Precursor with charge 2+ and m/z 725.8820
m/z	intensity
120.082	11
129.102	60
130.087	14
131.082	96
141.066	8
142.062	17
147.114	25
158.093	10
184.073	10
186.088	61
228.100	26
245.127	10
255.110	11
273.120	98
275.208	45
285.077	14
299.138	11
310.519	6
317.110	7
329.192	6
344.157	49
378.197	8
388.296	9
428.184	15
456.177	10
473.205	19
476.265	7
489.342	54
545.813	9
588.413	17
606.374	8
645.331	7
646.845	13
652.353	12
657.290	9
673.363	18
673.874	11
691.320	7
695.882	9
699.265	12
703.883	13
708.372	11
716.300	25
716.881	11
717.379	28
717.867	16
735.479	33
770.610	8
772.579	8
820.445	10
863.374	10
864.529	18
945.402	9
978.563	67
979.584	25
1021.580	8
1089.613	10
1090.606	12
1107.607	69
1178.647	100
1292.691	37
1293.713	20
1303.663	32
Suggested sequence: [Carbamidomethyl]-TNAENEFVTIKK (0.90)
Modifications: carbamidomethylation on the N-terminus | Precursor error: +2.1 ppm | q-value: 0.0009 | Species: Homo sapiens | Order not fixed by the main ion series: none
Identified fragments:
* 147.114 = y1
* 275.208 = y2
* 388.296 = y3
* 489.342 = y4
* 588.413 = y5
* 735.479 = y6
* 864.529 = y7
* 978.563 = y8
* 1107.607 = y9
* 1178.647 = y10
* 1292.691 = y11
* 646.845 = y11^2
* 273.120 = b2
* 344.157 = b3
* 473.205 = b4
* 129.102 = y1-18
* 130.087 = y1-17
* 1089.613 = y9-18
* 255.110 = b2-18
* 456.177 = b4-17
* 699.265 = b6-17
* 945.402 = b8-17
* 131.082 = a1
* 245.127 = a2
* 716.881 = parent-18^2
* 717.379 = parent-17^2
* 158.093 = int NA-28
* 186.088 = int NA
* 120.082 = imm(F)

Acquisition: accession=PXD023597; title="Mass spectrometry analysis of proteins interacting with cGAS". The sample was prepared from Homo sapiens. Recorded for this sample: strain: HEK293A; material: cell lysate immunoprecipitate; extract: S-protein agarose pull-down, SDS-PAGE gel slices, trypsin digest. Proteins were digested with trypsin. The mass spectrometer used was LTQ Orbitrap Elite, with HCD as the fragmentation method.